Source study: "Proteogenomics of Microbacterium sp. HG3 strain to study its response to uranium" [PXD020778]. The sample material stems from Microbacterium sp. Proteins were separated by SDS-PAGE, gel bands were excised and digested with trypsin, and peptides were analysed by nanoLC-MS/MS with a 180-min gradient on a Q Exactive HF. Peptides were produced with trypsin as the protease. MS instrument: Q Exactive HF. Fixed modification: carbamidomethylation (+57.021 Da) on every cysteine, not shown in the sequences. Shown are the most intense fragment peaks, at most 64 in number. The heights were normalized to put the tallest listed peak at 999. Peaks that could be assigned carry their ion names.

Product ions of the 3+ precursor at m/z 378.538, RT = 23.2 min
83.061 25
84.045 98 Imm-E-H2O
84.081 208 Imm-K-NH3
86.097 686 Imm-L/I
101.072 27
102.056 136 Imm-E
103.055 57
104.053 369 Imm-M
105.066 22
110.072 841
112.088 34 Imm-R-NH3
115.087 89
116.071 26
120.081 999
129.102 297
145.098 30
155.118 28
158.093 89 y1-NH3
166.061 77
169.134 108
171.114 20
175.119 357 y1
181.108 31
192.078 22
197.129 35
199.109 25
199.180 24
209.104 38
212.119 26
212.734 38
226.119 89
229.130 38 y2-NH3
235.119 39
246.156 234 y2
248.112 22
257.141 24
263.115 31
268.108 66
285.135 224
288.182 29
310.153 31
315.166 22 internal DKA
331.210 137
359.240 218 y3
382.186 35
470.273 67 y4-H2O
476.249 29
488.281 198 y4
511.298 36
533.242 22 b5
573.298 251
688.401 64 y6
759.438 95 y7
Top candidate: MDKASIELAR - 99%
Calculated monoisotopic mass: 1132.5910 Da
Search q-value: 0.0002
Observed mass: 1132.592 Da
Residues whose order the peaks leave open: M1-K3